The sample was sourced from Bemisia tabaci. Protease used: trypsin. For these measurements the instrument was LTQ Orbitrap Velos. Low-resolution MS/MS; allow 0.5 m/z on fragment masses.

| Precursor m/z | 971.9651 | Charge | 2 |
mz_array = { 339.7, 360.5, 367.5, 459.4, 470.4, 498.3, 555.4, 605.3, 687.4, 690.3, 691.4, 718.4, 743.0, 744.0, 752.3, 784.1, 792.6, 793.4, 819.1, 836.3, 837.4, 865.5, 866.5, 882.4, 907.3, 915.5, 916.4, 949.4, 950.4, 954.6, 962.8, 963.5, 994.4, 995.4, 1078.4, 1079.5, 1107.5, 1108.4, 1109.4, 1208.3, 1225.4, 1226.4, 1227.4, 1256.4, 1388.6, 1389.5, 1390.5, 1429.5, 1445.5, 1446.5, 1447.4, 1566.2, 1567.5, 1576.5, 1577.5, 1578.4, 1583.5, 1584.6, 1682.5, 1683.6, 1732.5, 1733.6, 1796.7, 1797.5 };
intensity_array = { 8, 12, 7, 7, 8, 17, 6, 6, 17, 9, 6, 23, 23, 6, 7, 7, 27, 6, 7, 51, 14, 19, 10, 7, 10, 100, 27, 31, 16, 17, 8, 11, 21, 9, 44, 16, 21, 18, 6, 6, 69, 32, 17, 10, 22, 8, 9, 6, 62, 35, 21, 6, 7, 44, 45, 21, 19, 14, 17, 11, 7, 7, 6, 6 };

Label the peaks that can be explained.
459.4	y4
687.4	y6 +NN
836.3	y7 +C[Methylthio]
949.4	y8 +I
1078.4	y9 +E
1225.4	y10 +F
1388.6	y11 +Y
1445.5	y12 +G
1576.5	y13 +M
1732.5	y15 +GV
915.5	y16++ +P
498.3	b5
718.4	b7 +GY
865.5	b8 +F
994.4	b9 +E
1107.5	b10 +I
1256.4	b11 +C[Methylthio]
1583.5	b14 +NNV
1682.5	b15 +V
1796.7	b16 +N
819.1	y7-NH3
1208.3	y10-NH3
470.4	a5
690.3	a7
962.8	p-H2O++
837.4	y7 isotope
866.5	b8 isotope
950.4	y8 isotope
995.4	b9 isotope
1079.5	y9 isotope
1108.4	b10 isotope
1226.4	y10 isotope
1389.5	y11 isotope
1446.5	y12 isotope
1577.5	y13 isotope
1584.6	b14 isotope
1683.6	b15 isotope
1733.6	y15 isotope
1797.5	b16 isotope

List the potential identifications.
LPGVMGYFEIC[Methylthio]NNVVNK [99%]

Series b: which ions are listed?
b5, b7, b8, b9, b10, b11, b14, b15 and b16.

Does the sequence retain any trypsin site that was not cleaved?
No.

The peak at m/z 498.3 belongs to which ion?
m/z 498.3 is labelled b5, which refers to the first 5 residues (LPGVM), charge 1+.